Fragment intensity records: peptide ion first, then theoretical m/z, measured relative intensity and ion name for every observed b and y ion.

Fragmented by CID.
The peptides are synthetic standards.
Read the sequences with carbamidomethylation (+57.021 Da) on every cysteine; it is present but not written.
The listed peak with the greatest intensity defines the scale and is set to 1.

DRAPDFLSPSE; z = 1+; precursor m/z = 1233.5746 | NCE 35
(1118.55 1.000) (y10)
(555.25 0.220) (b5)
(1086.52 0.090) (b10)
(440.23 0.060) (b4)
(902.44 0.040) (b8)
(962.45 0.030) (y9)
(702.32 0.020) (b6)
(815.40 0.020) (b7)
(891.41 0.020) (y8)

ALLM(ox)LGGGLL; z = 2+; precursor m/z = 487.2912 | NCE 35
(842.48 1.000) (b9)
(416.25 0.781) (y5)
(445.25 0.687) (b4)
(529.33 0.687) (y6)
(558.33 0.641) (b5)
(676.37 0.172) (y7)
(359.23 0.156) (y4)
(615.35 0.141) (b6)
(729.40 0.141) (b8)
(245.19 0.109) (y2)
(185.13 0.094) (b2)
(298.21 0.094) (b3)
(789.45 0.078) (y8)
(672.37 0.062) (b7)
(302.21 0.047) (y3)

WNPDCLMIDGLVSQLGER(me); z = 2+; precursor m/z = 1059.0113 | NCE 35
(908.95 1.000) (y16 2+)
(1087.57 0.440) (y10)
(703.37 0.410) (y6)
(972.55 0.380) (y9)
(802.44 0.250) (y7)
(1200.66 0.250) (y11)
(1331.70 0.240) (y12)
(1030.45 0.220) (b8)
(1145.48 0.150) (b9)
(915.53 0.110) (y8)
(1414.65 0.100) (b12)
(488.28 0.080) (y4)
(1315.58 0.080) (b11)
(786.32 0.070) (b6)
(917.36 0.060) (b7)
(1604.81 0.060) (y14)
(375.20 0.050) (y3)
(616.34 0.040) (y5)
(1742.82 0.040) (b15)
(1816.89 0.040) (y16)
(486.78 0.030) (y9 2+)
(1444.78 0.030) (y13)
(965.97 0.020) (y17 2+)
(1202.50 0.020) (b10)
(1629.74 0.020) (b14)
(1928.89 0.020) (b17)
(544.29 0.010) (y10 2+)
(722.90 0.010) (y13 2+)
(1501.68 0.010) (b13)